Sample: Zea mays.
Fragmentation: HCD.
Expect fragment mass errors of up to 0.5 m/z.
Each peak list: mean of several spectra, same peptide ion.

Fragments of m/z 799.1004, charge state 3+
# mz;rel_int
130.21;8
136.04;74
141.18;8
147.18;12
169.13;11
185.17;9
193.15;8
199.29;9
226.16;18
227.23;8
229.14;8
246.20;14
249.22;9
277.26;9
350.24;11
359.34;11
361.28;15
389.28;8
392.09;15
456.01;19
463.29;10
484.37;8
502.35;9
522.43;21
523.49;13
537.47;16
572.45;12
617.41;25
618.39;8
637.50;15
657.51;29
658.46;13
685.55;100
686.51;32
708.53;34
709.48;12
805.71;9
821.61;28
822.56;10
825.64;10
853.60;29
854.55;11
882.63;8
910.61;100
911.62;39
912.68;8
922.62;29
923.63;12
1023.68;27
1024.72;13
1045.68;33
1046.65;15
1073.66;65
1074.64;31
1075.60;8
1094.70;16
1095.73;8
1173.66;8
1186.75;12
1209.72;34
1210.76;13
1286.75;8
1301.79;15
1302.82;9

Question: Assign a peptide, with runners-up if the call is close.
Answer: RIQSSLPAGYLDATTLADYLVK
How sure: 99%
Other candidates: none

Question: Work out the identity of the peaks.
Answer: b9+ (910.61), b6+ (685.55), Imm-Y (136.04), b10+ (1073.66), b9+ iso1 (911.62), y6+ (708.53), y11+ (1209.72), a10+ (1045.68), b6+ iso1 (686.51), b10+ iso1 (1074.64), b8+ (853.60), y8+ (922.62), a6+ (657.51), y7+ (821.61), y9+ (1023.68), y4+ (522.43), b9++ (456.01), y10+ (1094.70), b10++ (537.47), b7++ (392.09), y5+ (637.50), b12+ (1301.79), y2+ (246.20), y9+ iso1 (1024.72), y11+ iso1 (1210.76), y1+ (147.18), y6+ iso1 (709.48), b5+ (572.45), y8+ iso1 (923.63), b11+ (1186.75), b8+ iso1 (854.55), y3+ (359.34), a8+ (825.64), y7+ iso1 (822.56), b12+ iso1 (1302.82), a9+ (882.63), y1-NH3+ (130.21), y10+ iso1 (1095.73)

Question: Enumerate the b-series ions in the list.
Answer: b5, b6, b7, b8, b9, b10, b11 and b12.

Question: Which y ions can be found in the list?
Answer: y1, y2, y3, y4, y5, y6, y7, y8, y9, y10 and y11.

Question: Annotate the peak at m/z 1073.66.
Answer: m/z 1073.66 = b10+; the first 10 residues (RIQSSLPAGY), charge 1+.